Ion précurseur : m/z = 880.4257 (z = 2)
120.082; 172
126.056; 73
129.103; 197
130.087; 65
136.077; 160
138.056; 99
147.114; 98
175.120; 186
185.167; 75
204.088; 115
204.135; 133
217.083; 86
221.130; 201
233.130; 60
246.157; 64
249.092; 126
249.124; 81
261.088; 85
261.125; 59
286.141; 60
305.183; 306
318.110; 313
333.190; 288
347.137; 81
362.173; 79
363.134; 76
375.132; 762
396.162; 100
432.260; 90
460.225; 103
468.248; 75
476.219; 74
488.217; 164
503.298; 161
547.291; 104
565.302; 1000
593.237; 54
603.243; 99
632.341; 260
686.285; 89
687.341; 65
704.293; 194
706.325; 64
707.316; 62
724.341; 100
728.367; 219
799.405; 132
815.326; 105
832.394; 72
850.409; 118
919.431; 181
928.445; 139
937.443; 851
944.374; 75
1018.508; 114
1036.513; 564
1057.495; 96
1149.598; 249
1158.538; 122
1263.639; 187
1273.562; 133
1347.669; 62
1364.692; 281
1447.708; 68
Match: TFM(ox)TNLVSW(diox)EAVSAR
Est. probability: 0.90
Chemical formula: C76H118N20O26S
Matched intensity: 46%
Cleavages seen: 13 of 14
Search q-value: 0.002
Protein match: Superoxide dismutase [Fe] 1, chloroplastic (FSD1, P21276)
Residues: 189-203
Taxon: Arabidopsis thaliana
Residues whose order the peaks leave open: T1-F2
Peak annotations: 120.082 = imm(F); 175.120 = y1; 221.130 = a2; 246.157 = y2; 249.092 = internal M(ox)T; 249.124 = b2; 333.190 = y3; 363.134 = internal M(ox)TN; 396.162 = b3; 432.260 = y4; 460.225 = y8-H2O^2+; 476.219 = internal M(ox)TNL; 503.298 = y5; 593.237 = b5-H2O; 632.341 = y6; 706.325 = b6-H2O; 707.316 = b6-NH3; 724.341 = b6; 832.394 = y7-H2O; 850.409 = y7; 919.431 = y8-H2O; 937.443 = y8; 1018.508 = y9-H2O; 1036.513 = y9; 1149.598 = y10; 1263.639 = y11; 1347.669 = y12-NH3; 1364.692 = y12

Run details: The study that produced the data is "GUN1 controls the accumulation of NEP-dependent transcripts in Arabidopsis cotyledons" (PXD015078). Sample origin: Arabidopsis thaliana. Experimental condition: strain: Col-0; genotype: wild type; material: seedlings (cotyledons); treatment: lincomycin; time: 6 days after sowing; extract: soluble protein fraction. Proteins were digested with trypsin. The mass spectrometer used for acquisition was Q Exactive.